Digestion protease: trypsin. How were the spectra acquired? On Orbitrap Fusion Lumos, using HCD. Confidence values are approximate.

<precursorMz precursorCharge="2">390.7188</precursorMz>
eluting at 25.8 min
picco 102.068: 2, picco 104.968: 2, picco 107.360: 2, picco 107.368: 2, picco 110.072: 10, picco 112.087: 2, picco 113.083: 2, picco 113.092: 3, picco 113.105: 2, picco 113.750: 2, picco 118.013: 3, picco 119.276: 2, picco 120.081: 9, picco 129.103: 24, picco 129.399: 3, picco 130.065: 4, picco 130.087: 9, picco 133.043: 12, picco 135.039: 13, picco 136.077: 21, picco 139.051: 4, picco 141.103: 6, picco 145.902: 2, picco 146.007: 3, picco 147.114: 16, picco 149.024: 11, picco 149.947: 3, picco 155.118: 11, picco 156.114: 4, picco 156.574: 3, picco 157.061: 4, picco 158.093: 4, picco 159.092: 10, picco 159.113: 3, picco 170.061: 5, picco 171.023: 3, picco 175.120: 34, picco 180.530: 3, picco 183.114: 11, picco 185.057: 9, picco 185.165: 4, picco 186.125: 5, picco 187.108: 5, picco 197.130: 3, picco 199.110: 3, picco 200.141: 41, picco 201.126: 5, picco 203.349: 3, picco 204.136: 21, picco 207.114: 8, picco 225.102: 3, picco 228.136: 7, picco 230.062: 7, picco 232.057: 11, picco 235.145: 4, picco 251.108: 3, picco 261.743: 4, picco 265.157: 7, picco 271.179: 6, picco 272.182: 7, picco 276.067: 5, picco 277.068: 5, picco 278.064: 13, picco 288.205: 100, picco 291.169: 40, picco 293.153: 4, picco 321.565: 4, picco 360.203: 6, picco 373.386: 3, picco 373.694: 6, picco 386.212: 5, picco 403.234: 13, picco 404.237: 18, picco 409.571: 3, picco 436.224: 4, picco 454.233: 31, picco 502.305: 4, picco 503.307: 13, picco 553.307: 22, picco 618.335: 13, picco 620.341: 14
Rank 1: NLVYSGK
Probability correct: 95%
Alternative assignments: none found
Elemental formula: C35H57N9O11
Error: +6.8 ppm
Matched intensity: 32%
Observed mass: 779.423 Da
Order taken from the database: N1-L2
Annotated peaks: y1-H2O at 129.10, y1-NH3 at 130.09, imm Y at 136.08, y1 at 147.11, y2-H2O at 186.13, y2-NH3 at 187.11, a2 at 200.14, y2 at 204.14, b2 at 228.14, y3 at 291.17, y4-H2O at 436.22, y4 at 454.23, y5 at 553.31